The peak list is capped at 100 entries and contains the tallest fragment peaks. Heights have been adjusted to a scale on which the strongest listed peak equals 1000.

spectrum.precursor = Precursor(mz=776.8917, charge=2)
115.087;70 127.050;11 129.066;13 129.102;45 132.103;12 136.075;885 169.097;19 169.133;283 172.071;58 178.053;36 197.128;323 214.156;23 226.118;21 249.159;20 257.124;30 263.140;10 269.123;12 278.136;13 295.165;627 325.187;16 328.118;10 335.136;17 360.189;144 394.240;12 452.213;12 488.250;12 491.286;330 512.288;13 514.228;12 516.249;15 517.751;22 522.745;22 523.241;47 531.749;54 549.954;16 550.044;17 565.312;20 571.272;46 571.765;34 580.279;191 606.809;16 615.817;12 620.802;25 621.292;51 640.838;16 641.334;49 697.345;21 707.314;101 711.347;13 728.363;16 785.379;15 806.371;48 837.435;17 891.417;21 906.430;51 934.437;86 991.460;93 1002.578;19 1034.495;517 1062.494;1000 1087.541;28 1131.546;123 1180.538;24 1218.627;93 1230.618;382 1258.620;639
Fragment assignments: 132.103 y_1 +L, 295.165 y_2 +Y, 394.240 y_3 +V, 491.286 y_4 +P, 1002.578 y_10, 1218.627 y_12 +SE, 172.071 b_2 +GN, 335.136 b_3 +Y, 707.314 b_6 +SER, 806.371 b_7 +V, 934.437 b_9 +GA, 991.460 b_10 +G, 1062.494 b_11 +A, 531.749 b_11²⁺, 580.279 b_12²⁺ +P, 1258.620 b_13 +V, 711.347 b_14²⁺ +Y, 522.745 b_11-H2O²⁺, 523.241 b_11-NH3²⁺, 571.272 b_12-H2O²⁺, 571.765 b_12-NH3²⁺, 620.802 b_13-H2O²⁺, 621.292 b_13-NH3²⁺, 1230.618 a_13, 129.066 int(GA), 169.097 int(AP), 169.133 int(PV-CO), 197.128 int(PV), 226.118 int(GAP), 257.124 int(GAGA), 263.140 int(VY), 325.187 int(GAPV), 360.189 int(PVY), 136.075 imm. Y
Candidates:
  GNYSERVGAGAPVYL [very high, 99%]
Modified residues: none
Formula: C69H105N19O22
Calculated mass: 1551.7682 Da
Precursor error: +0.4 ppm
Explained intensity: 82%
Bonds covered: 11 of 14
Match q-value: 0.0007
Measured neutral mass: 1551.769 Da
Stretches of unproven order: G1-N2, S4-E5, G8-A9

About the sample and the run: The sample was sourced from Mus musculus. Peptidomics of mouse enteroendocrine cells (FACS-purified NeuroD1/YFP-positive cells), gastrointestinal tissue and primary intestinal culture supernatants to identify novel gut-derived peptides. Designs include regional comparison along the gut, basal versus forskolin/IBMX/glucose-stimulated secretion, and lean versus high fat diet-fed mice. Selected candidate peptides were then tested in vivo for effects on glucose tolerance. The samples were not digested with a protease. MS used: Q Exactive.